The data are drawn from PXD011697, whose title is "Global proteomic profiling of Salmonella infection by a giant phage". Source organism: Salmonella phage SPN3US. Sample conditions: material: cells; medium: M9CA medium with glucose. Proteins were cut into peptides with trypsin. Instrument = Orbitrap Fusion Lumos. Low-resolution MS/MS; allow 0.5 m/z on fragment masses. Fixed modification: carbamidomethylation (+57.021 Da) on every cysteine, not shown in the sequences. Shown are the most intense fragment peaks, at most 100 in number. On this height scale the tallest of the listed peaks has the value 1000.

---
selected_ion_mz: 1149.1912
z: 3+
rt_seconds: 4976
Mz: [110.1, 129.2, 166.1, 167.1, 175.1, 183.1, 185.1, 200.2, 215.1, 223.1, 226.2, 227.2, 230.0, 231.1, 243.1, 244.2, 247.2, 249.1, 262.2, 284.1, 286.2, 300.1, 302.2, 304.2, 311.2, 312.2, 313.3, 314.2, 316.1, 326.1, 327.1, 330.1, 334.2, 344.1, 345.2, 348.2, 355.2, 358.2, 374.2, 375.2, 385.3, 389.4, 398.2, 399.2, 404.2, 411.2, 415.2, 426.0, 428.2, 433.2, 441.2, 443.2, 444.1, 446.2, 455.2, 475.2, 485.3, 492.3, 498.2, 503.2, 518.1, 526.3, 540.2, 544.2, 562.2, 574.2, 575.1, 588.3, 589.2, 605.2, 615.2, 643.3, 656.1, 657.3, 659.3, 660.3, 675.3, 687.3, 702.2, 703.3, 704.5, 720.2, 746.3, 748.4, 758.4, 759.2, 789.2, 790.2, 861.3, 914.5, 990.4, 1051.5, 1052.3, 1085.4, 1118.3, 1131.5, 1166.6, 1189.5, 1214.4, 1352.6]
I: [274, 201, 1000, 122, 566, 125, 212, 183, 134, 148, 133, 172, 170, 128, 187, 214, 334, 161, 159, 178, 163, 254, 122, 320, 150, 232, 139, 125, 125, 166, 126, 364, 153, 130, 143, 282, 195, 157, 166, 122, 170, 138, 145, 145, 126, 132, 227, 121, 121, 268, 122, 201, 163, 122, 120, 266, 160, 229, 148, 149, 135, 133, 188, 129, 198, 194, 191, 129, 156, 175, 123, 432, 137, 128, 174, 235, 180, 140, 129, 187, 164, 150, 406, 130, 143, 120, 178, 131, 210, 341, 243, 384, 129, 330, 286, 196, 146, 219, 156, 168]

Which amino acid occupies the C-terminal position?
It is arginine (R).

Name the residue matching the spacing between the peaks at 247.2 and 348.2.
The residue mass of threonine (T) is 101.0, which matches the gap of 101.0.

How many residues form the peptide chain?
Number of residues: 30.

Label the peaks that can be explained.
- H immonium, 110.1
- y1, 175.1
- b2, 247.2
- y2, 304.2
- b3-H2O, 330.1
- b3, 348.2
- y3, 433.2
- b4-H2O, 443.2
- y4-H2O, 544.2
- y4, 562.2
- b6-H2O, 643.3
- y5, 675.3
- y6, 746.3
- b7, 748.4
- y7, 861.3
- y8, 990.4
- y9, 1118.3
- y10, 1189.5

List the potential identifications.
VM(ox)TLAESMTEHPELTAEEIQAQEDAIEEER, very high

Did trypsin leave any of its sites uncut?
None present.

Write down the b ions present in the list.
b2, b3 and b7.